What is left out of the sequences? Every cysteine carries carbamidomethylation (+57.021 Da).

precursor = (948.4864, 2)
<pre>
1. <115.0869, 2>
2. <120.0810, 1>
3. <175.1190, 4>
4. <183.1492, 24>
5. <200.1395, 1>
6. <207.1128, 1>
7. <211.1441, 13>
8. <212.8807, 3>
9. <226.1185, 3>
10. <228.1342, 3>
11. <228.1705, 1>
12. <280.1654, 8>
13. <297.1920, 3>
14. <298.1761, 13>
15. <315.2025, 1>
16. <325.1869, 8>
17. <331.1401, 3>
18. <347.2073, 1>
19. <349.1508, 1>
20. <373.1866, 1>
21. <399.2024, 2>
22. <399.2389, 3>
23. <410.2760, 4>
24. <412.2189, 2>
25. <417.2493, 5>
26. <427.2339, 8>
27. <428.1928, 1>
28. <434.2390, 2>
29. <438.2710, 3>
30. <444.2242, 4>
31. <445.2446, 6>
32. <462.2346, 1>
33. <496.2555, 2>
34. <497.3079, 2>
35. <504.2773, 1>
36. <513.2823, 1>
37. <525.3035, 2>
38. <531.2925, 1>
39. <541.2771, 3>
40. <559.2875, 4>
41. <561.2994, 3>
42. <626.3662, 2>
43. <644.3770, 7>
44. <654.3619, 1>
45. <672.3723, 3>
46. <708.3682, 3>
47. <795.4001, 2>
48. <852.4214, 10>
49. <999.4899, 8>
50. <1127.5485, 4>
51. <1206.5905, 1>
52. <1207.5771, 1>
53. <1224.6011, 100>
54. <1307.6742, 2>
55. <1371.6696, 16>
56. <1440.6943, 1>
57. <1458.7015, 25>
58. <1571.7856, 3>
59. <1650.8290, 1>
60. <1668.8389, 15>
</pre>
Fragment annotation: [(175.1190, "y1 +R"), (417.2493, "y3 +LE"), (504.2773, "y4 +S"), (561.2994, "y5 +G"), (708.3682, "y6 +F"), (795.4001, "y7 +S"), (852.4214, "y8 +G"), (999.4899, "y9 +F"), (1127.5485, "y10 +Q"), (1224.6011, "y11 +P"), (1371.6696, "y12 +F"), (1458.7015, "y13 +S"), (1571.7856, "y14 +I"), (1668.8389, "y15 +P"), (228.1342, "b3 +GGI"), (325.1869, "b4 +P"), (438.2710, "b5 +I"), (525.3035, "b6 +S"), (672.3723, "b7 +F"), (399.2389, "y3-H2O"), (1206.5905, "y11-H2O"), (1207.5771, "y11-NH3"), (1440.6943, "y13-H2O"), (1650.8290, "y15-H2O"), (654.3619, "b7-H2O"), (200.1395, "a3"), (297.1920, "a4"), (410.2760, "a5"), (497.3079, "a6"), (644.3770, "a7"), (183.1492, "internal IP-CO"), (211.1441, "internal IP"), (226.1185, "internal PQ"), (280.1654, "internal PIS-H2O"), (298.1761, "internal PIS"), (349.1508, "internal GSFG"), (373.1866, "internal FPQ"), (445.2446, "internal PISF"), (120.0810, "imm(F)")]
Ranked matches: {"GGIPISFPQFGSFGSLER": 0.99}
Calculated monoisotopic mass: 1894.9577 Da
Bond coverage: 14 of 17
Neutral mass: 1894.958 Da

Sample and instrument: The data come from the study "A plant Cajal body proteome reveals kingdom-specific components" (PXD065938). The specimen is from Nicotiana benthamiana. Proteolysis: trypsin. The peak lists were processed by MaxQuant, which moves fragments of known charge to their 1+ m/z.